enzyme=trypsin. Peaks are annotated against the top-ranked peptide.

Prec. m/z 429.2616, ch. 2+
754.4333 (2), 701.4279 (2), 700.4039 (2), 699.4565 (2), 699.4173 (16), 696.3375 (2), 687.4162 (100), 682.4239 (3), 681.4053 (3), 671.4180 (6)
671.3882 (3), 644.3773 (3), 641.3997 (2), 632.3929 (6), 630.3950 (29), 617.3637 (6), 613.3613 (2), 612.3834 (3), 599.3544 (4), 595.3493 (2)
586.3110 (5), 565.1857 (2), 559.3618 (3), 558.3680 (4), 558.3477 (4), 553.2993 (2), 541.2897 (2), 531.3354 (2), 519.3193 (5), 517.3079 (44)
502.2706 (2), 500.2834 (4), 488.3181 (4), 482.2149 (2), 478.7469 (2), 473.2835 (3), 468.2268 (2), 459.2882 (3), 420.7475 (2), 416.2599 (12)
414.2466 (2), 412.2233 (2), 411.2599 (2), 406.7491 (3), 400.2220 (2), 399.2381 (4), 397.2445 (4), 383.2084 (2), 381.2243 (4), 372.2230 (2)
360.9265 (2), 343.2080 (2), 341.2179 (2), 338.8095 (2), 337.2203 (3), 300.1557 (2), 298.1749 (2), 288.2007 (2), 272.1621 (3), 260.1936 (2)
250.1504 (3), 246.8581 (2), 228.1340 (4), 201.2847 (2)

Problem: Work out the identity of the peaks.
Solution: 288.2007 [y2 +LR]; 416.2599 [y3 +Q]; 517.3079 [y4 +T]; 630.3950 [y5 +I]; 687.4162 [y6 +G]; 228.1340 [b2 +[+57.0215]-LG]; 341.2179 [b3 +I]; 399.2381 [y3-NH3]; 500.2834 [y4-NH3]; 250.1504 [y4-H2O^2]; 612.3834 [y5-H2O]; 613.3613 [y5-NH3]; 553.2993 [b5-NH3]; 420.7475 [precursor-NH3^2]; 272.1621 [GIT internal]

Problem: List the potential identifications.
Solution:
  [+57.0215]-LGITQLR 0.85

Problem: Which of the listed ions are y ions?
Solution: y2, y3, y4, y5 and y6.